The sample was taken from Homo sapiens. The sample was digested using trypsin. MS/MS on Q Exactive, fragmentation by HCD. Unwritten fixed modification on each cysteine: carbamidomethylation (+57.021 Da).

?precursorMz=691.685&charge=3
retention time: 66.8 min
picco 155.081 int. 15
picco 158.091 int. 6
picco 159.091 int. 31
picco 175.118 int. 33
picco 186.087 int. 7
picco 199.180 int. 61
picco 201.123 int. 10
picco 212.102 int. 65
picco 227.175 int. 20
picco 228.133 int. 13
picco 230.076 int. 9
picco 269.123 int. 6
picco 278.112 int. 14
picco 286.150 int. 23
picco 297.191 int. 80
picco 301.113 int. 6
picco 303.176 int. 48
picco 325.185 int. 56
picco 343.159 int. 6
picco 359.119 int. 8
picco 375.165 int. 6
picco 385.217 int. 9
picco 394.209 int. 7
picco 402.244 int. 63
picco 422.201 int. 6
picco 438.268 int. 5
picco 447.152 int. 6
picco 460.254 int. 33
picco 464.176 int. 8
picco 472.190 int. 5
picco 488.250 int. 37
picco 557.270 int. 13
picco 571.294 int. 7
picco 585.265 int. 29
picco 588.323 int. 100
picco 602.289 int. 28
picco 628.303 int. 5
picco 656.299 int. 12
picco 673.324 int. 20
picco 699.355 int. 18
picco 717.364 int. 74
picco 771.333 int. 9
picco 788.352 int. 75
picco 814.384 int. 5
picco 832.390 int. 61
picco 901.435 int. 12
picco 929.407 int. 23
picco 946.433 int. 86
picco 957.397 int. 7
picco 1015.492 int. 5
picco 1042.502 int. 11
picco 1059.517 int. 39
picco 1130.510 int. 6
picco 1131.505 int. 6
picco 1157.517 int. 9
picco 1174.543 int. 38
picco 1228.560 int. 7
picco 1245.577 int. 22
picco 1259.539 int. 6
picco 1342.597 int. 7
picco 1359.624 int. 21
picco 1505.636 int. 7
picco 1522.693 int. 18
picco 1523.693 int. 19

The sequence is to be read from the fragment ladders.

For precursor m/z 691.685 and charge 3+: neutral mass 2072.033 Da.

Take water plus a proton (19.018) as the start and read the y series from the C-terminus:
y1 175.118: +156.100 = R
y2 303.176: +128.058 = Q
y3 402.244: +99.068 = V
y4 588.323: +186.079 = W
y5 717.364: +129.041 = E
y6 832.390: +115.026 = D
y7 946.433: +114.043 = N
y8 1059.517: +113.084 = L/I
y9 1174.543: +115.026 = D
y10 1245.577: +71.034 = A
y11 1359.624: +114.047 = N
y12 1522.693: +163.069 = Y
Last y -> MH+ (whole peptide): 550.35 = an unread stretch

From the N-terminus, the b series, with one proton (1.007) as its origin:
b2 227.175: +226.168 = perhaps L/I + L/I
b ion 438.268: +211.093 = perhaps N + P (order unknown)

b 438.268 plus y 1522.693 differs from the neutral mass plus two protons by 113.09 = L/I

Putting the steps together: [gap 226.168][gap 211.093]LYNADLNDEWVQR. This is not a full sequence. Any L could be I.

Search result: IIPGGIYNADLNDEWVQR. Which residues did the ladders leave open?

Gap 226.168 -> II (226.168)
Gap 211.093 -> PGG (211.096)
Peptide mass: 2072.033 Da (calculated).

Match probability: 0.99
Peak identities: internal-PG (155.081), y1-NH3 (158.091), imm. W (159.091), y1 (175.118), internal-NA (186.087), a2 (199.180), internal-PGG (212.102), b2 (227.175), internal-LN (228.133), internal-ND (230.076), internal-YN (278.112), y2-NH3 (286.150), internal-NAD (301.113), y2 (303.176), internal-IPGG (325.185), internal-DLN (343.159), internal-NDE (359.119), y3-NH3 (385.217), y3 (402.244), b5 (438.268), internal-YNAD (464.176), internal-PGGIY (488.250), y4-NH3 (571.294), y4 (588.323), internal-PGGIYN (602.289), y5-H2O (699.355), y5 (717.364), y6-H2O (814.384), y6 (832.390), y7-NH3 (929.407), y7 (946.433), y8 (1059.517), y9-NH3 (1157.517), y9 (1174.543), y10-NH3 (1228.560), y10 (1245.577), y11-NH3 (1342.597), y11 (1359.624), y12 (1522.693), y12 isotope (1523.693)